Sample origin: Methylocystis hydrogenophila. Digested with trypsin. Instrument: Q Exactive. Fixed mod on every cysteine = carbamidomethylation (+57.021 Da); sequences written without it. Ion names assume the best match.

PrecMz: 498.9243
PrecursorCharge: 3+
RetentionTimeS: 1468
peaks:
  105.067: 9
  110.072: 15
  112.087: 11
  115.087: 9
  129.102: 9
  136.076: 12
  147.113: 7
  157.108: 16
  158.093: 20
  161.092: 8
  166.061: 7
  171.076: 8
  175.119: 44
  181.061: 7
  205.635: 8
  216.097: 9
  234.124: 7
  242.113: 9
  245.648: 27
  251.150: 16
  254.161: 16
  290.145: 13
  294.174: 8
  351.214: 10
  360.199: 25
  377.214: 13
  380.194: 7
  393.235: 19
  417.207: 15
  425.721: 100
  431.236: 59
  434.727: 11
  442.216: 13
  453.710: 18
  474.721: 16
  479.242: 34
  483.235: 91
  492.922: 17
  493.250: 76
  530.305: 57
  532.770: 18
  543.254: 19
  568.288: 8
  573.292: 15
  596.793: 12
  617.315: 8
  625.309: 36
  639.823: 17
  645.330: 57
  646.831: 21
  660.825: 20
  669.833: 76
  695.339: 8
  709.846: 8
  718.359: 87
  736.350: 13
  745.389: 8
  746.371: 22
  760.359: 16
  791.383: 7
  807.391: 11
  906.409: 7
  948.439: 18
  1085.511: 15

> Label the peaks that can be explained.
y1 175.119 | y4 360.199 | y5 431.236 | y6 530.305 | y7 645.330 | y8 760.359 | y11 1085.511 | y11^2 543.254 | y13^2 669.833 | b2 254.161 | b3^2 205.635 | b7^2 425.721 | b8^2 483.235 | b9^2 532.770 | b10^2 568.288 | b11^2 596.793 | b12^2 625.309 | b13^2 660.825 | y1-H2O 157.108 | y1-NH3 158.093 | b3-NH3 393.235 | b4-NH3^2 245.648 | b5-NH3^2 294.174 | b7-NH3^2 417.207 | b8-NH3 948.439 | b8-NH3^2 474.721 | parent-H2O^3 492.922 | parent-NH3^3 493.250 | int PRP 351.214 | imm. R-NH3 112.087

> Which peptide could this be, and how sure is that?
RPRPPMDDVAGGAR (99%)

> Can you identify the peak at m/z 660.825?
The peak at m/z 660.825 is assigned to b13^2, which represents the first 13 residues (RPRPPMDDVAGGA), charge 2+.